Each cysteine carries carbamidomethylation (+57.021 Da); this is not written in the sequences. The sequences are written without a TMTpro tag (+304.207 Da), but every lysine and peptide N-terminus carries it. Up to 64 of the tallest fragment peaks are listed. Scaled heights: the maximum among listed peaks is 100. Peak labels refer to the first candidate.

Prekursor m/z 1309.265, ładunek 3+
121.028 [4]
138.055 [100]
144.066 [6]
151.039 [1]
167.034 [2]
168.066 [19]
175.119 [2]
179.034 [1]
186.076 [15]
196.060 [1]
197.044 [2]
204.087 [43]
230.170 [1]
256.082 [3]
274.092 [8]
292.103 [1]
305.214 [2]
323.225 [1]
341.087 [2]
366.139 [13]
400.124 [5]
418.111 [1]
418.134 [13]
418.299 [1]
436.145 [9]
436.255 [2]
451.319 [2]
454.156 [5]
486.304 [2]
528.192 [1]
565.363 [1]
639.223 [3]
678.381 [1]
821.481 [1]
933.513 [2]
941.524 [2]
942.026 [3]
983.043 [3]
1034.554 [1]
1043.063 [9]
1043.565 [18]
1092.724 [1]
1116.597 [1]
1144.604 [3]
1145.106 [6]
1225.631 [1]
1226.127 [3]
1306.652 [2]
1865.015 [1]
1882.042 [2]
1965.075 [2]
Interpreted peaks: 138.055 [oxonium HexNAc fragment], 204.087 [oxonium HexNAc], 168.066 [oxonium HexNAc-2H2O], 1043.565 [Y1²⁺ iso1], 186.076 [oxonium HexNAc-H2O], 366.139 [oxonium HexHexNAc], 1043.063 [Y1²⁺], 274.092 [oxonium NeuAc-H2O], 144.066 [oxonium HexNAc fragment], 1145.106 [Y2²⁺ iso1], 1144.604 [Y2²⁺], 1226.127 [Y3²⁺ iso1], 942.026 [Y0²⁺ iso1], 486.304 [y4], 175.119 [y1], 305.214 [cleaved tag], 1306.652 [Y4²⁺], 436.255 [b1], 1882.042 [Y0], 941.524 [Y0²⁺], 292.103 [oxonium NeuAc], 678.381 [b3], 528.192 [oxonium Hex2HexNAc], 1225.631 [Y3²⁺]
Match: MIEN[Glycan:HexNAc4Hex4NeuAc2]GSLSFLPTLR via the M+1 peak, probability 90%
Mods: an N-glycan of composition HexNAc4Hex4NeuAc2 on N4; Formula: C156[13C]7H267N25[15N]2O80S; Theoretical neutral mass: 3923.7551 Da; Protein: Biglycan (BGN, P21810); Taxon: Homo sapiens; Observed mass: 3924.773 Da (M+1 peak); Stretches of unproven order: I2-E3, N4-L10, P11-L13

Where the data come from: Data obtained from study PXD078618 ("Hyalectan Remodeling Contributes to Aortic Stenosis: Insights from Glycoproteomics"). The sample is from Homo sapiens. The sample: material: aortic valve leaflet; extract: guanidine HCl extract, glycopeptide enriched (HILIC-Z); multiplexed groups: control valve, noncalcified and calcified regions of diseased valve, pooled reference. Proteins were proteolysed with trypsin. Fragmentation: HCD; instrument: Orbitrap Ascend.